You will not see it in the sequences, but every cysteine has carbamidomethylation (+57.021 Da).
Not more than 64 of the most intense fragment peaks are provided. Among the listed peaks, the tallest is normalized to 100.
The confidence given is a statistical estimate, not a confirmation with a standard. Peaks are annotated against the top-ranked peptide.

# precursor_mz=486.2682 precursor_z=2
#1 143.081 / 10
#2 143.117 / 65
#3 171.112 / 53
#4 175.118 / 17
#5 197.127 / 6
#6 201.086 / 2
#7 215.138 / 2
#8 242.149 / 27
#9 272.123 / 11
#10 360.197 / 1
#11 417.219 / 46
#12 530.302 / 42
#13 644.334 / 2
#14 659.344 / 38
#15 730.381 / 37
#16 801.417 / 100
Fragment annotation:
143.081,int. AA
143.117,a2
171.112,b2
175.118,y1
201.086,int. AE
242.149,b3
272.123,int. AAE
360.197,y3
417.219,y4
530.302,y5
659.344,y6
730.381,y7
801.417,y8
Best match: AVAAEIGGQR
Probability: 0.99
PTMs: none | Calculated monoisotopic mass: 970.5196 Da | Precursor error: +2.3 ppm | Matched intensity: 98% | Bond coverage: 7 of 9 | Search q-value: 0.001

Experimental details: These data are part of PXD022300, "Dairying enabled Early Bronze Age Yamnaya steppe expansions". The sample: organism: Homo sapiens; material: dental calculus (ancient). Proteolytic enzyme: trypsin. Data were collected on Q Exactive HF.